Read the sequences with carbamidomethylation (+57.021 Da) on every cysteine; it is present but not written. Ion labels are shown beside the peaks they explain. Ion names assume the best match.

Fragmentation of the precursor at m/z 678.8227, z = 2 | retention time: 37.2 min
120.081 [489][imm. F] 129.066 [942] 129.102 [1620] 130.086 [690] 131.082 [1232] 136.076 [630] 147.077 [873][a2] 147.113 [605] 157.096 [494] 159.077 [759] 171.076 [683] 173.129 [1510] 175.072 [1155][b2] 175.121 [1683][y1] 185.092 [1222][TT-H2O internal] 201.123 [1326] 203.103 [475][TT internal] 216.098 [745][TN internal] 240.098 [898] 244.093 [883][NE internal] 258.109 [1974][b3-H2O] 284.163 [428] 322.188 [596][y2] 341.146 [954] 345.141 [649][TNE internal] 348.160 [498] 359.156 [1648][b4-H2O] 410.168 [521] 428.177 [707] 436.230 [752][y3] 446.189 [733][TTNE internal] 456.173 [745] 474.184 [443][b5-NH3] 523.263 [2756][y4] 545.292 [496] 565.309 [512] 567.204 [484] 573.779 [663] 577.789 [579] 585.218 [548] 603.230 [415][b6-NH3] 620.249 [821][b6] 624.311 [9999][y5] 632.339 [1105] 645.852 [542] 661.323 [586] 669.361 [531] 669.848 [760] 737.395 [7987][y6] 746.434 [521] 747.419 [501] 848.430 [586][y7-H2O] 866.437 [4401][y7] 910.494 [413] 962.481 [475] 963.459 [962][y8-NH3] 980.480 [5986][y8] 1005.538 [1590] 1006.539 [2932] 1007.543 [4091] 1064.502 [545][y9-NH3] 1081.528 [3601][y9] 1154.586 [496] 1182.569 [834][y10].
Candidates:
1. SSTTNEITSNFR (confident, 99%)
Monoisotopic mass: 1355.6317 Da
Explained intensity: 62%
Bond coverage: 10 of 11
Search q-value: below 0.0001
Species: Dicentrarchus labrax
Observed mass: 1355.631 Da
Order taken from the database: none

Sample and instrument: Sampled organism(s): Dicentrarchus labrax. The protease used was trypsin. Spectra were acquired on Orbitrap Exploris 480.